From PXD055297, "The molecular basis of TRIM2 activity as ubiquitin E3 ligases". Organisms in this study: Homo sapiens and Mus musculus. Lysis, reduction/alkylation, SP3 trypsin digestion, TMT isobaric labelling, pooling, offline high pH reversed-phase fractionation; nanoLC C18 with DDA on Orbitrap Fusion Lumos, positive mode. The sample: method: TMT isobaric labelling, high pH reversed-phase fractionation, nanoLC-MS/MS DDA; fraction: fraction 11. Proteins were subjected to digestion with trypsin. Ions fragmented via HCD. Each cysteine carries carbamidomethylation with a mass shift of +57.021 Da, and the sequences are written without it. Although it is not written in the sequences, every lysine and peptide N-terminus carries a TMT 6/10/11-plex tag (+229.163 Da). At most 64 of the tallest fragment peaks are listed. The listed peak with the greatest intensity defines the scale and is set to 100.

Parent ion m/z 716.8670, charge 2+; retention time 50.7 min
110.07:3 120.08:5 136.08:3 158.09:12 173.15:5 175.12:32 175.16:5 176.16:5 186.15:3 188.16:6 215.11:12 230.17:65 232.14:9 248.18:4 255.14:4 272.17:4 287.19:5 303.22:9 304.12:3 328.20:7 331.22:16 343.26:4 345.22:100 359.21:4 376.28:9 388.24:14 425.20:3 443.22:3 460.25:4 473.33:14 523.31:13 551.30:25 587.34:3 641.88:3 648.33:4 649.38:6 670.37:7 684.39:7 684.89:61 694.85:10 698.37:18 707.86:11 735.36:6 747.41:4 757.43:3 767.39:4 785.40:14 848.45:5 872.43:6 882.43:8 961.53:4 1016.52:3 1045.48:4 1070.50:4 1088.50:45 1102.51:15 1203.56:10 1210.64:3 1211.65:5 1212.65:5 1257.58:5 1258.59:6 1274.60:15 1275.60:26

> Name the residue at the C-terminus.
Arginine (R)

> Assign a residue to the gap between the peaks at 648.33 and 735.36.
A residue mass of 87.03, that of serine (S), matches the observed gap of 87.03.

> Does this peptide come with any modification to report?
None to report.

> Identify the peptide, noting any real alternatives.
TGYFSSTDLGR
Confidence in the match: firm, 99%

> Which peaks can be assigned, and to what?
345.22 y3; 230.17 whole tag; 1088.50 b8; 175.12 y1; 551.30 b3; 698.37 b4; 331.22 b1; 1102.51 y10; 785.40 b5; 388.24 b2; 523.31 a3; 158.09 y1-17; 215.11 y2-17; 707.86 parent-18(2+); 232.14 y2; 303.22 a1; 882.43 y8; 670.37 a4; 328.20 y3-17; 735.36 y7; 872.43 b6; 1258.59 b10; 120.08 imm F; 1070.50 b8-18; 648.33 y6; 767.39 b5-18; 1045.48 y9; 460.25 y4; 443.22 y4-17; 136.08 imm Y; 304.12 STD internal

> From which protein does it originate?
Activating signal cointegrator 1 complex subunit 3 (ASCC3, Q8N3C0, Homo sapiens), residues 973 to 983; number of other genes with the same peptide: 1.